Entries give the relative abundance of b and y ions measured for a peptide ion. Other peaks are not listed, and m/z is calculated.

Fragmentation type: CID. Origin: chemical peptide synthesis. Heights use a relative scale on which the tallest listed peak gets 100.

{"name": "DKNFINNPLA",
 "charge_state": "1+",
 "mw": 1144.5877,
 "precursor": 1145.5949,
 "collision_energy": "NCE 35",
 "peak_list": [[358.17, 2, "b3"], [414.23, 2, "y4"], [505.24, 5, "b4"], [528.28, 4, "y5"], [618.32, 25, "b5"], [641.36, 6, "y6"], [732.37, 34, "b6"], [788.43, 11, "y7"], [846.41, 78, "b7"], [902.47, 12, "y8"], [943.46, 18, "b8"], [1030.57, 51, "y9"], [1056.55, 100, "b9"]]}

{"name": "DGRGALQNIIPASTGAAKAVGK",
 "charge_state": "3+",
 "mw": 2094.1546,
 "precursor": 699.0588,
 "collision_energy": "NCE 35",
 "peak_list": [[204.13, 1, "y2"], [229.11, 1, "b5(2+)"], [287.19, 1, "y6(2+)"], [303.20, 1, "y3"], [329.16, 1, "b3"], [349.68, 1, "b7(2+)"], [351.22, 1, "y8(2+)"], [374.24, 2, "y4"], [386.18, 1, "b4"], [406.70, 15, "b8(2+)"], [445.26, 3, "y10(2+)"], [457.22, 2, "b5"], [463.25, 40, "b9(2+)"], [480.78, 2, "y11(2+)"], [502.33, 3, "y5"], [519.79, 5, "b10(2+)"], [529.30, 46, "y12(2+)"], [568.31, 3, "b11(2+)"], [570.30, 4, "b6"], [573.37, 3, "y6"], [585.85, 7, "y13(2+)"], [603.83, 1, "b12(2+)"], [642.39, 3, "y14(2+)"], [644.41, 3, "y7"], [647.35, 2, "b13(2+)"], [701.43, 1, "y8"], [726.38, 1, "b15(2+)"], [761.90, 2, "b16(2+)"], [763.44, 1, "y16(2+)"], [797.42, 3, "b17(2+)"], [802.48, 6, "y9"], [812.40, 25, "b8"], [819.98, 1, "y17(2+)"], [855.50, 3, "y18(2+)"], [861.47, 1, "b18(2+)"], [884.01, 2, "y19(2+)"], [889.51, 9, "y10"], [925.48, 35, "b9"], [946.52, 8, "b20(2+)"], [960.55, 4, "y11"], [975.03, 2, "b21(2+)"], [990.57, 1, "y21(2+)"], [1038.57, 43, "b10"], [1057.60, 100, "y12"], [1135.62, 1, "b11"], [1170.68, 6, "y13"], [1206.66, 1, "b12"], [1283.77, 1, "y14"], [1293.69, 1, "b13"], [1394.74, 1, "b14"], [1397.81, 1, "y15"], [1451.76, 1, "b15"], [1522.80, 1, "b16"]]}

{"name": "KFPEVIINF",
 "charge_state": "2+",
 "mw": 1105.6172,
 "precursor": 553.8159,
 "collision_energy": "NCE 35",
 "peak_list": [[166.09, 8, "y1"], [276.17, 9, "b2"], [280.13, 56, "y2"], [301.17, 1, "b5(2+)"], [357.71, 3, "b6(2+)"], [373.22, 1, "b3"], [393.21, 32, "y3"], [414.25, 7, "b7(2+)"], [471.28, 23, "b8(2+)"], [502.27, 7, "b4"], [506.30, 43, "y4"], [601.33, 55, "b5"], [605.37, 6, "y5"], [714.42, 60, "b6"], [734.41, 1, "y6"], [827.50, 100, "b7"], [831.46, 16, "y7"], [941.55, 37, "b8"], [978.53, 1, "y8"]]}